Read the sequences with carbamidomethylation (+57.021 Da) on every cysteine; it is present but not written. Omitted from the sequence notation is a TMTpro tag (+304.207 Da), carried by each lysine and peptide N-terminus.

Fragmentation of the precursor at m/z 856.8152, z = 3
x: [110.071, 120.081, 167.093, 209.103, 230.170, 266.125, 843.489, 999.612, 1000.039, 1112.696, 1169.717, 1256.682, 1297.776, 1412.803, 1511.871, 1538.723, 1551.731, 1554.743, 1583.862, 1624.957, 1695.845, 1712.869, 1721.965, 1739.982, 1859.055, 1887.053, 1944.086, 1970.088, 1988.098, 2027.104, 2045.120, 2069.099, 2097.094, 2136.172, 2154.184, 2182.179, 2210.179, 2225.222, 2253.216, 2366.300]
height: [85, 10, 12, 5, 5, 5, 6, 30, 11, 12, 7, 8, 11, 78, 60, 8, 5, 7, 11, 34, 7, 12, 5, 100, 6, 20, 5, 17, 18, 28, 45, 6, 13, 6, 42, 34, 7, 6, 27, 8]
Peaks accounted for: 999.61 b3; 1112.70 b4; 1169.72 b5; 1297.78 b6; 1412.80 b7; 1511.87 b8; 1624.96 b9; 1739.98 b10; 1887.05 b11; 1988.10 b12; 2045.12 b13; 2182.18 b14; 2253.22 b15; 2366.30 b16; 1721.97 b10-H2O; 1970.09 b12-H2O; 2027.10 b13-H2O; 1859.06 a11; 2154.18 a14; 2225.22 a15; 209.10 internal HA; 266.13 internal GHA; 110.07 immonium H; 120.08 immonium F
Sequence: KFDLGQDVIDFTGHALAL, probability 0.99
Elemental formula: C106[13C]14H188N24[15N]4O33; Theoretical neutral mass: 2567.4245 Da; Matched intensity: 84%; Source protein: Rab GDP dissociation inhibitor alpha (Gdi1, P50398); Protein positions: 174-191; Protein's organism: Rattus norvegicus; Specificity: one end was not made by the enzyme

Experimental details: The sample was obtained from Rattus norvegicus. The sample: material: hippocampus; time: young adult (8 weeks old at start); tmt mix: ethanol gavage and water gavage rats; fraction: 9. The proteins underwent trypsin digestion. Acquired on Q Exactive HF.